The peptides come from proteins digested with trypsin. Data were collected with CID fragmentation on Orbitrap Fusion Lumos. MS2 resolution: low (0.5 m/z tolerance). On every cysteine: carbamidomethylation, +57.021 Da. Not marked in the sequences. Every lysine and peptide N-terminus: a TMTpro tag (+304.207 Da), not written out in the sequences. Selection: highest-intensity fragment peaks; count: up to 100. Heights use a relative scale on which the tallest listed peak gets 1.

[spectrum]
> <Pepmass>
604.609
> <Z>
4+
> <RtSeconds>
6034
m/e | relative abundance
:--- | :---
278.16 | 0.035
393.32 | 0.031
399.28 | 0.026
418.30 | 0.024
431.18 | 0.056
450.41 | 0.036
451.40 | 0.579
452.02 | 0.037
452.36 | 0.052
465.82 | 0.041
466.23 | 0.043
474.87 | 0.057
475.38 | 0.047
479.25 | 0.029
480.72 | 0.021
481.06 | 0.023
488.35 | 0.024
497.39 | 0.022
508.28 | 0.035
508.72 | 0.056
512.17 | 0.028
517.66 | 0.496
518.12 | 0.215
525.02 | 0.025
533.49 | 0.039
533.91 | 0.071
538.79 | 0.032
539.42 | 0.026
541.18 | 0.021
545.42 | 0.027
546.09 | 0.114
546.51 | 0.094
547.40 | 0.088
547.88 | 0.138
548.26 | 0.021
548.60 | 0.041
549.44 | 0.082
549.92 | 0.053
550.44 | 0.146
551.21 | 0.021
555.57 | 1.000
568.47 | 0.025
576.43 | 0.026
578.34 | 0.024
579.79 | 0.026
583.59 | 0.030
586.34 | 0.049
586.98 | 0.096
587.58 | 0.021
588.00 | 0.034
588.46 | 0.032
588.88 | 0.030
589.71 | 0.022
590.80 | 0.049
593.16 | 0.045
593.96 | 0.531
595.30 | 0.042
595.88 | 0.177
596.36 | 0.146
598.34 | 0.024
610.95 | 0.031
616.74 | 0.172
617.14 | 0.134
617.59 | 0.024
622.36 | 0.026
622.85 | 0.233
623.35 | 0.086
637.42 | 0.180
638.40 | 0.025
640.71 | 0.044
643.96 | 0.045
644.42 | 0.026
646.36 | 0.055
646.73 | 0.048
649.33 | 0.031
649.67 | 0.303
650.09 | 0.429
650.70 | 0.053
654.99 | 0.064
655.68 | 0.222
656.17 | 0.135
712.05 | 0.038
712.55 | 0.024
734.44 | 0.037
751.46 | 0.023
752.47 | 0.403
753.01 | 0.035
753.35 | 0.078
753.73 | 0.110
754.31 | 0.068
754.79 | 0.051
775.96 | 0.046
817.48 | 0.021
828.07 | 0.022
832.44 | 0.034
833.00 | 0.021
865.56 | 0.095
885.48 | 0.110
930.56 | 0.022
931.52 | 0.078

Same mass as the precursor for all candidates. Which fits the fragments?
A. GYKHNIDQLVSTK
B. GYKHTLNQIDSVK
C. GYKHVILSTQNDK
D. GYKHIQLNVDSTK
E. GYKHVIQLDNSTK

GYKHTLNQIDSVK (B).

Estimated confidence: 0.99
Ions assigned:
451.40	y1
517.66	b8 3+
547.88	b4 2+
550.44	y2
555.57	b9 3+
593.96	b10 3+
622.85	b11 3+
637.42	y3
638.40	y3 isotope
752.47	y4
865.56	y5